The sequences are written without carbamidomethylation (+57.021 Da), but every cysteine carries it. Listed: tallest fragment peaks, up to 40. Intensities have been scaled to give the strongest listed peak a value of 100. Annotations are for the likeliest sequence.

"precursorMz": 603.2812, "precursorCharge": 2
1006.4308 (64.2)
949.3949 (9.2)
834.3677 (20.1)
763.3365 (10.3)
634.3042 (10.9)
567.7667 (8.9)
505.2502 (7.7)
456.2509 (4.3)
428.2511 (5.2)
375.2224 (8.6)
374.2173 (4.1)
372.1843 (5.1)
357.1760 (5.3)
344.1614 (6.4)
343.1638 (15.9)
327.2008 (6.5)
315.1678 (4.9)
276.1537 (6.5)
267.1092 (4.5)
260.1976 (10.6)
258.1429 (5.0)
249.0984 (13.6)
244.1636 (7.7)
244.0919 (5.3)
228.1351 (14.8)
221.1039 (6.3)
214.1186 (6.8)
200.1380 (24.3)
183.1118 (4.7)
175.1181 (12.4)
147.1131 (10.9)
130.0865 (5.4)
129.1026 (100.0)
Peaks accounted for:
- y9, 1006.4308
- b2, 200.1380
- y7, 834.3677
- y1, 175.1181
- y5, 634.3042
- y6, 763.3365
- y8, 949.3949
- y10²⁺, 567.7667
- y4, 505.2502
- int GDA, 244.0919
- b4, 372.1843
- b2-NH3, 183.1118
- y3, 374.2173
Proposed sequence: AKGDAEEMAQR
Reliability: firm
Competing matches: none found
Formula: C47H80N16O19S
Monoisotopic mass: 1204.5506 Da
Precursor mass error: -2.3 ppm
Backbone bonds with an ion: 9 of 10
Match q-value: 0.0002
Protein: Erythrocyte membrane protein band 4.1-like 2 (Epb41l2, A0A0G2K162)
Residues: 125-135
Taxon: Rattus norvegicus
Order not fixed by the main ion series: A9-Q10

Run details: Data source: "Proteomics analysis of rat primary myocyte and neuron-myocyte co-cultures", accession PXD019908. Organism(s): Rattus norvegicus. Recorded for this sample: material: neonatal cardiomyocyte and sympathetic neuron co-culture cells; treatment: co-culture with sympathetic stellate neurons. Enzymatic digestion was performed using trypsin. Instrument of acquisition: Q Exactive.